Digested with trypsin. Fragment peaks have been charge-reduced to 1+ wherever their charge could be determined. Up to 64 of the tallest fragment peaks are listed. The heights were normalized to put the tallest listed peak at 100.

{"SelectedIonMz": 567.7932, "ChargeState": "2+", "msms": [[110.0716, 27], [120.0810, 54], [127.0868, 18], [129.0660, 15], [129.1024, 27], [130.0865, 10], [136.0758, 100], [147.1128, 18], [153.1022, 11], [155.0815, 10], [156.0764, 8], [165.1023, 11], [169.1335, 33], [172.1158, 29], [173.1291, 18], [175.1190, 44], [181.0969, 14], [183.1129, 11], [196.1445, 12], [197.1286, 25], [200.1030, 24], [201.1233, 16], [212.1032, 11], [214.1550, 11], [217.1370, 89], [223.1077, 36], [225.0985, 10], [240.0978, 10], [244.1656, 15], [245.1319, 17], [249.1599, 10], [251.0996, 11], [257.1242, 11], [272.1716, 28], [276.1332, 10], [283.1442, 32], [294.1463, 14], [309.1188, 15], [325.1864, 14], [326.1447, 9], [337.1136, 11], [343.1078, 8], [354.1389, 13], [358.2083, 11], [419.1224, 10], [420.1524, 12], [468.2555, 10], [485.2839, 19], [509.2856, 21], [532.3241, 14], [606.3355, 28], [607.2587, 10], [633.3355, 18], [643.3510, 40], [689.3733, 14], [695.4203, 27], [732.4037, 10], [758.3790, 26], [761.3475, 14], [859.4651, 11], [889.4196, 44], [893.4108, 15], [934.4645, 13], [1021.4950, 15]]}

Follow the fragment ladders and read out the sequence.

The precursor, m/z 567.7932 with charge state 2+, has neutral mass 1133.572 Da.

y series | from C-terminus | start H2O + H+ (19.018):
y1 147.1128: +128.0950 = K
y2 244.1656: +97.0528 = P
y3 358.2083: +114.0427 = N
y5 633.3355: +275.1272 = maybe F + Q, or K + M(+15.99); order not shown
y6 732.4037: +99.0682 = V
y8 934.4645: +202.0608 = maybe A + M, or D + S; order not shown
y9 1021.4950: +87.0305 = S
Final y -> MH+: 113.08 = L/I

So far the sequence reads LS<gap 202.0608>V<gap 275.1272>NPK, with masses in place of the unread parts. Each L may be isoleucine.

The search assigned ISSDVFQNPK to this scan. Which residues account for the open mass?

SD accounts for the 202.0608 gap (calc. 202.059).
FQ accounts for the 275.1272 gap (calc. 275.127).
The peptide's calculated mass is 1133.572 Da.

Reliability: very high
Fragment assignments: 120.0810 (immonium F) | 129.1024 (y(1)-H2O) | 130.0865 (y(1)-NH3) | 147.1128 (y(1)) | 173.1291 (a(2)) | 183.1129 (b(2)-H2O) | 201.1233 (b(2)) | 244.1656 (y(2)) | 358.2083 (y(3)) | 468.2555 (y(4)-H2O) | 633.3355 (y(5)) | 732.4037 (y(6)) | 934.4645 (y(8)) | 1021.4950 (y(9))